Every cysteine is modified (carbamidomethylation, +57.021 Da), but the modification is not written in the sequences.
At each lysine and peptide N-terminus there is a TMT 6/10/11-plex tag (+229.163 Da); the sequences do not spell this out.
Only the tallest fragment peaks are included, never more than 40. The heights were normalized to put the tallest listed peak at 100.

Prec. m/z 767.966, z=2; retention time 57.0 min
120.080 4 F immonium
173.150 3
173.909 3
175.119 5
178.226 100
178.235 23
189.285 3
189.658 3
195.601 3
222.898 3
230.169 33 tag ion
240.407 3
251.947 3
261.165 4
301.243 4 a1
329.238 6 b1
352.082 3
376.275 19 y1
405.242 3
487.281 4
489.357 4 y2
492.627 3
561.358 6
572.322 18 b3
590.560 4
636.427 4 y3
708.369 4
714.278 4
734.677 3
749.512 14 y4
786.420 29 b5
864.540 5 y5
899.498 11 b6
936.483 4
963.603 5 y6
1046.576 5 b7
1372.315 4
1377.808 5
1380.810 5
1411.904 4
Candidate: VQDVDLFIK
Confidence: very high, 99%
Other candidates: none
Theoretical neutral mass: 1533.9172 Da
Intensity explained: 43%
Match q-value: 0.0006
Source protein: O-phosphoseryl-tRNA(Sec) selenium transferase (Sepsecs, A6IJH3)

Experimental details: Species sampled: Rattus norvegicus. Proteolysis: trypsin. Instrument: Q Exactive; fragmentation: HCD.